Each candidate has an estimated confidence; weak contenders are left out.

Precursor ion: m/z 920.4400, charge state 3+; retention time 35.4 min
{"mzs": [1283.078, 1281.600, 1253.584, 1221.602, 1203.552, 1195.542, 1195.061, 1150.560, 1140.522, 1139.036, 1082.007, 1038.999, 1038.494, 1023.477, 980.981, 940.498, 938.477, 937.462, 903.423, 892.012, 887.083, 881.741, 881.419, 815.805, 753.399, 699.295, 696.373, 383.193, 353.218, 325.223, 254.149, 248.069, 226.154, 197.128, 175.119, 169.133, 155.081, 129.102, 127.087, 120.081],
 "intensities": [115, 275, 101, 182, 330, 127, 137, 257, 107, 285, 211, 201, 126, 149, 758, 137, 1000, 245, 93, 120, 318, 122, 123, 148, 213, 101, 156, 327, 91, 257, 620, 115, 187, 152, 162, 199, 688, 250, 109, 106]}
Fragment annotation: y1+ 175.119; y7+ 696.373; y8+ 753.399; y10+ 938.477; y12+ 1150.560; y13+ 1221.602; y19++ 937.462; y20++ 980.981; y21++ 1038.494; y22++ 1082.007; y23++ 1139.036; y24++ 1203.552; y26++ 1281.600; y27+++ 887.083; b2+ 197.128; b3+ 254.149; b4+ 353.218; a2+ 169.133; a3+ 226.154; a4+ 325.223; int. PG-CO 127.087; int. PG 155.081; int. PGVE 383.193; y21++ M+1 1038.999
Top candidate: VPGVENSDSPAQRAEAPDGQGPGPQAAR selected as M+1
Match probability: 90%
PTMs: none; Formula: C113H180N38O43; Calculated mass: 2757.3066 Da; Matched intensity: 78%; Bonds covered: 15 of 27; Protein's organism: Homo sapiens; Neutral mass: 2758.298 Da (M+1 peak); Order not shown by the fragments: P10-E15, P17-D18, G19-Q20, P22-A27

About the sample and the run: The analysed material came from Homo sapiens. Sample details: material: peripheral blood mononuclear cells; treatment: inflammatory stimulation plus dexamethasone; extract: nuclear proteins; method: Q Exactive LC-MS/MS. Peptides were produced with trypsin as the protease. Fragmentation mode: HCD.